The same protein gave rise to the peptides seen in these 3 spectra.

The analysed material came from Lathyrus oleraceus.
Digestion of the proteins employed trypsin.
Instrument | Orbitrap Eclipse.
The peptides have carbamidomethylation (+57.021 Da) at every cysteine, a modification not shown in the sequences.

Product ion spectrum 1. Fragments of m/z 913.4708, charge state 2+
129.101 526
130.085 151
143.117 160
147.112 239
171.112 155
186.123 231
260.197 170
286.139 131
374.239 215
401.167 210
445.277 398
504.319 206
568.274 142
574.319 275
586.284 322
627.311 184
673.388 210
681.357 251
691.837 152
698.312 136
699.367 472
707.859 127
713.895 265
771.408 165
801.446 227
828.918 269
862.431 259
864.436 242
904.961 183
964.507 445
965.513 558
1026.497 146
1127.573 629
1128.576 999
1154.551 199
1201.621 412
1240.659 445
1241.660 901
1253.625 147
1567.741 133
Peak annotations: y1 +K 147.112; y2 +I 260.197; y3 +N 374.239; y4 +A 445.277; y5 +E 574.319; y6 +V 673.388; y7 +Q 801.446; y8 +Y 964.507; y9 +Y 1127.573; y10 +L 1240.659; b2 +VA 171.112; b3 +D 286.139; b4 +D 401.167; b6 +GK 586.284; b7 +L 699.367; b8 +Y 862.431; y1-18 129.101; y1-17 130.085; b6-18 568.274; b7-18 681.357; a2 143.117; p-17^2 904.961; int GK 186.123
Proposed peptides:
  VADDGKLYYQVEANIK | confident, 99%

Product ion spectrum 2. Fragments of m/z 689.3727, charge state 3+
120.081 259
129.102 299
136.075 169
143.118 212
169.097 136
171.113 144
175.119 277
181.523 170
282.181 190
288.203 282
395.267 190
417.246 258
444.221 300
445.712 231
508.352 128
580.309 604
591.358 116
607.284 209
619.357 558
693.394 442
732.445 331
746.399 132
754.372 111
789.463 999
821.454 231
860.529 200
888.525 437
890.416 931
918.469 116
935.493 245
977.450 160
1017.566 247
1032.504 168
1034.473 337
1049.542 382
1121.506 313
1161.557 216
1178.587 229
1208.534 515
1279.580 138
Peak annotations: y1 +R 175.119; y2 +L 288.203; y3 +E 417.246; y4 +Y 580.309; y5 +L 693.394; y6 +Q 821.454; y7 +N 935.493; y8 +N 1049.542; y9 +E 1178.587; b5 619.357; b6 +L 732.445; b7 +G 789.463; b8 +V 888.525; b9 +E 1017.566; y7-17 918.469; y8-17 1032.504; y9-17 1161.557; a5 591.358; int LG-28 143.118; int LG 171.113; imm Y 136.075
Proposed peptides:
  RYLSVLGVENNQLYELR | confident, 99%

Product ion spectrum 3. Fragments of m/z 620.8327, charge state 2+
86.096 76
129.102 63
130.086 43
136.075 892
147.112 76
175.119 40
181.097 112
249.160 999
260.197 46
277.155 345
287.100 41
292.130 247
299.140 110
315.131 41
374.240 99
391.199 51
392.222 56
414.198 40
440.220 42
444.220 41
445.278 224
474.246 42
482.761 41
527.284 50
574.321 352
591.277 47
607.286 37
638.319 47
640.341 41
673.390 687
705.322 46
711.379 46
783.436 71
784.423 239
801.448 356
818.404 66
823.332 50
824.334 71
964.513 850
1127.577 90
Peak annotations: y1 +K 147.112; y2 +I 260.197; y3 +N 374.240; y4 +A 445.278; y5 +E 574.321; y6 +V 673.390; y7 +Q 801.448; y8 +Y 964.513; y8^2 482.761; y9 +Y 1127.577; b2 +LY 277.155; b3 +Y 440.220; y1-18 129.102; y1-17 130.086; y7-18 783.436; y7-17 784.423; y7-18^2 392.222; y8-17^2 474.246; a2 249.160; int YQ 292.130; int EAN 315.131; int YQV 391.199; int VEAN 414.198; imm L/I 86.096; imm Y 136.075
Proposed peptides:
  LYYQVEANIK | confident, 99%

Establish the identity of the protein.
PsbP domain-containing protein 1 (KIW84_030677, A0A9D5AUA0, Pisum sativum).

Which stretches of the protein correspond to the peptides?
VADDGKLYYQVEANIK (166-181), LYYQVEANIK (172-181), RYLSVLGVENNQLYELR (205-221).

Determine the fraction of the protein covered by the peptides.
The sequence coverage is 33 of 250 residues, equal to 13%.